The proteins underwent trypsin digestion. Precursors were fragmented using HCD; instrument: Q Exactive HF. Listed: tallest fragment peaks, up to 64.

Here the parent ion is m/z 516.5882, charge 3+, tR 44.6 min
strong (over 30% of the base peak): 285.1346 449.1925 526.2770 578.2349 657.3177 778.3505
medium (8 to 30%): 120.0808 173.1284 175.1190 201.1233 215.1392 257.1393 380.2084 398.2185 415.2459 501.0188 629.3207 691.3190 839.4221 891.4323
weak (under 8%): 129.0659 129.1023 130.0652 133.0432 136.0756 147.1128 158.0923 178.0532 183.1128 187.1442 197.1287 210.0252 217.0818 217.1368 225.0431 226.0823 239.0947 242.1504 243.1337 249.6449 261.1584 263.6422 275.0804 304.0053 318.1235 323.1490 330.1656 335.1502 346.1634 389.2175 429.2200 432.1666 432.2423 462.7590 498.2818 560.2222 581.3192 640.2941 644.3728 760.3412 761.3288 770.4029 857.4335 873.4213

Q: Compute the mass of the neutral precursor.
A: 1546.743 Da, found by subtracting 1.00728 from the m/z and multiplying the difference by 3.

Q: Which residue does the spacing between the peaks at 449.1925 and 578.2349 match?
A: Subtraction gives 129.0424, which matches the residue mass of glutamate (E) (129.0426).

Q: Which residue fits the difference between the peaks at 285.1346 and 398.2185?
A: The residue matching the gap of 113.0839 is leucine or isoleucine (L/I), residue mass 113.0841.

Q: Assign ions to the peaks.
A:
175.1190	y_1 +R
335.1502	y_2 +C[Carbamidomethyl]
449.1925	y_3 +N
578.2349	y_4 +E
691.3190	y_5 +L
346.1634	y_5 2+
778.3505	y_6 +S
891.4323	y_7 +L
285.1346	b_2 +HF
398.2185	b_3 +L
526.2770	b_4 +Q
263.6422	b_4 2+
657.3177	b_5 +M
770.4029	b_6 +L
857.4335	b_7 +S
429.2200	b_7 2+
158.0923	y_1-NH3
318.1235	y_2-NH3
432.1666	y_3-NH3
560.2222	y_4-H2O
760.3412	y_6-H2O
761.3288	y_6-NH3
873.4213	y_7-H2O
380.2084	b_3-H2O
640.2941	b_5-NH3
839.4221	b_7-H2O
257.1393	a_2
498.2818	a_4
629.3207	a_5
173.1284	int. LS-CO
183.1128	int. LS-H2O
201.1233	int. LS
215.1392	int. LE-CO
242.1504	int. LQ
243.1337	int. LE
261.1584	int. FL
275.0804	int. NC[Carbamidomethyl]
330.1656	int. SLE
389.2175	int. FLQ
120.0808	immonium F
133.0432	immonium C(cam)

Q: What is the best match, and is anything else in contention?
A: HFLQMLSLENC[Carbamidomethyl]R
Confidence in the match: 0.99

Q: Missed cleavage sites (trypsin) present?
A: Missed cleavages: none.